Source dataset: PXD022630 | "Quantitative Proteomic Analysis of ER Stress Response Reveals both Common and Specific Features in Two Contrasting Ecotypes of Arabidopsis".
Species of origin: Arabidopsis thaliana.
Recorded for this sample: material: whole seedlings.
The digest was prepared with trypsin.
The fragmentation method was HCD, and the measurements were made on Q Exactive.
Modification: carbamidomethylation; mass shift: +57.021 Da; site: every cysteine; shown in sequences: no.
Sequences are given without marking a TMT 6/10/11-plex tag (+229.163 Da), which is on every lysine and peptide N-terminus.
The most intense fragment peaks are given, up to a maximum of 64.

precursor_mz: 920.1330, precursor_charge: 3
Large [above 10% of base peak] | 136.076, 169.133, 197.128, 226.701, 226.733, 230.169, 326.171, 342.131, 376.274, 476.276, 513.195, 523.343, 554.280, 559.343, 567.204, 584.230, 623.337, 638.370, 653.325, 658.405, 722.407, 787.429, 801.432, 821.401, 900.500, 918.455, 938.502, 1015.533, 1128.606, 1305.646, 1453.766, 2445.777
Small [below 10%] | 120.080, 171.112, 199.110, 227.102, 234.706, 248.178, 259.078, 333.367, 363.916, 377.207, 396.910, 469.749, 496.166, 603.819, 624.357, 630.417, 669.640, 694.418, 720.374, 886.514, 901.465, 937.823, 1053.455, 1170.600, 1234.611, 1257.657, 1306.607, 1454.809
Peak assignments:
376.274,y1
523.343,y2
638.370,y3
801.432,y4
900.500,y5
1015.533,y6
1128.606,y7
1257.657,y8
1453.766,y10
377.207,b1
476.276,b2
623.337,b3
722.407,b4
1234.611,b9
1305.646,b10
559.343,b3-64
658.405,b4-64
1170.600,b9-64
694.418,a4
169.133,VP-28 internal
197.128,VP internal
199.110,PE-28 internal
227.102,PE internal
326.171,VPE internal
342.131,PED internal
513.195,PEDGN internal
554.280,PVELD internal
584.230,PEDGNA internal
120.080,immonium F
136.076,immonium Y
230.169,tag ion
Best candidate: M(ox)VFVPEDGNAPVELDVYDFK (almost certain, 99%)
Formula: C121[13C]8H194N24[15N]2O38S
Mass error: -7.4 ppm
Cleavages seen: 14 of 19
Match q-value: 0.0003
Measured neutral mass: 2757.377 Da